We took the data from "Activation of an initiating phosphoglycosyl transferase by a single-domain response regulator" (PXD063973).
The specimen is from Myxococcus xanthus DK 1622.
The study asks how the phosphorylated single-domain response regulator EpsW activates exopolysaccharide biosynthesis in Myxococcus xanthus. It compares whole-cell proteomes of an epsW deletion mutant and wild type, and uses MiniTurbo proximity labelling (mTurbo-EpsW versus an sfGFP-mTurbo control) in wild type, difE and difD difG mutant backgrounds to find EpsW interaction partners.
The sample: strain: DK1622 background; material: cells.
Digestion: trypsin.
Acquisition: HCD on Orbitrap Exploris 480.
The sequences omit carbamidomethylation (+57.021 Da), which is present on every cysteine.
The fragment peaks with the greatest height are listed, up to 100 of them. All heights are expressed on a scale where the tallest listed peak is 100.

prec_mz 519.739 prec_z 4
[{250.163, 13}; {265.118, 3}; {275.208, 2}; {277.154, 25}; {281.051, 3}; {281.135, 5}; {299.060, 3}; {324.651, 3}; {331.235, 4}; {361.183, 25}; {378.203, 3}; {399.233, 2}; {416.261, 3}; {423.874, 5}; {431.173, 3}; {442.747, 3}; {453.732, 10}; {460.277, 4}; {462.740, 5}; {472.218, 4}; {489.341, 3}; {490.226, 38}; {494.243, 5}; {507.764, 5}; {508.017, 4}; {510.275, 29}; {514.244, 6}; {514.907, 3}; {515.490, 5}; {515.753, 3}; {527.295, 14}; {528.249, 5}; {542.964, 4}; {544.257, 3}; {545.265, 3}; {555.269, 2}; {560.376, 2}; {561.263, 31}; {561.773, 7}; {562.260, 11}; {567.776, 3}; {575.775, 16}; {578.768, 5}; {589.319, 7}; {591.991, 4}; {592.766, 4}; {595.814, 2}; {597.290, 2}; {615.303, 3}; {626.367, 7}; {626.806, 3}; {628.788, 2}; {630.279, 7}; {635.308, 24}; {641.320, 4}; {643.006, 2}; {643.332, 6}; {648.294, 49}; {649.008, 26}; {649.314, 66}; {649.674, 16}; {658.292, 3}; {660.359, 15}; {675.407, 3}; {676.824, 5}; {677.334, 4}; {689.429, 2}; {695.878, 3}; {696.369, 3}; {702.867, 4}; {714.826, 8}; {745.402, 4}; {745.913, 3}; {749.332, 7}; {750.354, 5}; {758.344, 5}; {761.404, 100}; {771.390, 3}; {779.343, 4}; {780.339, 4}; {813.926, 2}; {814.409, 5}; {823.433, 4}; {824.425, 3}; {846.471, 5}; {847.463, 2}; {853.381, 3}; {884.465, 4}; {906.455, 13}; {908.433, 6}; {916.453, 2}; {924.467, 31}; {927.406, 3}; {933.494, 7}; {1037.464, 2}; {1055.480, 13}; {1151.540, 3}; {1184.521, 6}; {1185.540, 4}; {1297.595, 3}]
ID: IEKDTERDYFMSAEDAR
Est. probability: 90%
Other possibilities: none close
Calculated monoisotopic mass: 2074.9266 Da
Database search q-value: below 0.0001
From protein: ATP-dependent Clp protease proteolytic subunit 2 (clpP2, O30612)
Residues: 164-180
Protein's organism: Myxococcus xanthus
Neutral mass: 2074.927 Da
Order not shown by the fragments: I1-D8, D15-R17
Peak identities:
649.314	b10++
648.294	y6
490.226	y4
561.263	y5
361.183	y3
575.775	b9++
714.826	b11++
630.279	y6-H2O
749.332	b12-H2O++
281.135	y5++
758.344	b12++
494.243	b8++
515.490	p-NH3++++
472.218	y4-H2O
779.343	y7
324.651	y6++
1297.595	b10
Probably co-isolated: IYTAEELAK, 2+, precursor 519.28. Ions: b2 277.154, y3 331.235, b3 378.203, y4 460.277, y5 589.319, y6 660.359, y7 761.404, y8 924.467